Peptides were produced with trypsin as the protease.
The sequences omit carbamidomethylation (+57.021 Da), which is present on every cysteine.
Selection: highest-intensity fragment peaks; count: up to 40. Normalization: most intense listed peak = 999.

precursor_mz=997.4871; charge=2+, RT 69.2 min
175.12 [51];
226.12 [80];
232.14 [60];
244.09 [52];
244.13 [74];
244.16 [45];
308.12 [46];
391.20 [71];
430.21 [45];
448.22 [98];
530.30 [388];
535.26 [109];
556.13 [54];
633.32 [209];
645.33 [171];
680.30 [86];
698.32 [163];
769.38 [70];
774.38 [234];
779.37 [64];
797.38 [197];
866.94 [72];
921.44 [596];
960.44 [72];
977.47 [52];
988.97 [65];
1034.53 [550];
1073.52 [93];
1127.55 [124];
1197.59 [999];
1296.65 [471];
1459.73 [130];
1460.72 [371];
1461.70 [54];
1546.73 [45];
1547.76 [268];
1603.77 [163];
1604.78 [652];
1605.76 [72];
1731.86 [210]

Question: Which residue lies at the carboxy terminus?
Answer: Arginine, written R.

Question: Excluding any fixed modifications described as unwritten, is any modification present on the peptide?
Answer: None.

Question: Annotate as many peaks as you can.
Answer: 175.12 is y1; 232.14 is y2; 530.30 is y5; 645.33 is y6; 774.38 is y7; 921.44 is y8; 1034.53 is y9; 1197.59 is y10; 1296.65 is y11; 1459.73 is y12; 1546.73 is y13; 1603.77 is y14; 1731.86 is y15; 391.20 is b3; 448.22 is b4; 698.32 is b6; 797.38 is b7; 960.44 is b8; 1073.52 is b9; 430.21 is b4-H2O; 680.30 is b6-H2O; 779.37 is b7-H2O; 988.97 is parent-NH3++; 244.13 is int. DK; 308.12 is int. GSY

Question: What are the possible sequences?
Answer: FDKGSYVYLFEDANLGR [99%]

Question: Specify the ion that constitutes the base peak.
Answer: mz=1197.59; ion=y10; description=the last 10 residues (YLFEDANLGR), charge 1+

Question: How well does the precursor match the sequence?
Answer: The expected m/z is 997.4863, making the error +0.8 ppm.

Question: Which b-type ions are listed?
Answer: b3, b4, b6, b7, b8 and b9.